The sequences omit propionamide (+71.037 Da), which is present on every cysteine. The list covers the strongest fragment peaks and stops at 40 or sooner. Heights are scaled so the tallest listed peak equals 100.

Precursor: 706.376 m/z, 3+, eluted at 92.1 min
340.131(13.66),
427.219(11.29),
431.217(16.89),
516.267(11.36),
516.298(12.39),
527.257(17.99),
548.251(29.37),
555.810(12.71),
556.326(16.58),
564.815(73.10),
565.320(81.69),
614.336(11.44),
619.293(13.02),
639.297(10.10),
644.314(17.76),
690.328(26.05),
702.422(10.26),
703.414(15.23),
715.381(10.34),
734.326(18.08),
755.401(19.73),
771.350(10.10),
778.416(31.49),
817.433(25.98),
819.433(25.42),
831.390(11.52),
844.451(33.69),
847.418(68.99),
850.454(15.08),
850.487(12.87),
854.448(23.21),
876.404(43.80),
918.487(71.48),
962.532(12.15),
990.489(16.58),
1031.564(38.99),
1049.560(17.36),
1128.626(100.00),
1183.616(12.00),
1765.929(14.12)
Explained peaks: 427.219 (internal PLTD), 516.298 (y9 2+), 527.257 (b5), 548.251 (internal PCIY), 555.810 (y10-H2O 2+), 564.815 (y10 2+), 565.320 (y10 2+ isotope), 690.328 (b6), 702.422 (y6), 734.326 (internal PCIYW), 817.433 (y7), 847.418 (internal PCIYWL), 876.404 (b7), 918.487 (y8), 1031.564 (y9), 1128.626 (y10)
Sequences that fit:
1) AAPCIYWLPLTDSQIVQK [90%]
Molecular formula: C98H153N23O27S
Monoisotopic mass: 2116.1027 Da
Source protein: Apoptotic chromatin condensation inducer in the nucleus (ACIN1, Q9UKV3)
Position in protein: 1220-1237
Organism: Homo sapiens
Measured neutral mass: 2116.106 Da

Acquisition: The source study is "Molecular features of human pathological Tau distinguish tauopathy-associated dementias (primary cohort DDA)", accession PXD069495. Sampled organism(s): Homo sapiens. The sample: material: cerebral cortex; clinical group: chronic traumatic encephalopathy; extract: sarkosyl-insoluble fraction. Cleavage enzyme: trypsin. Spectra were acquired on timsTOF Pro.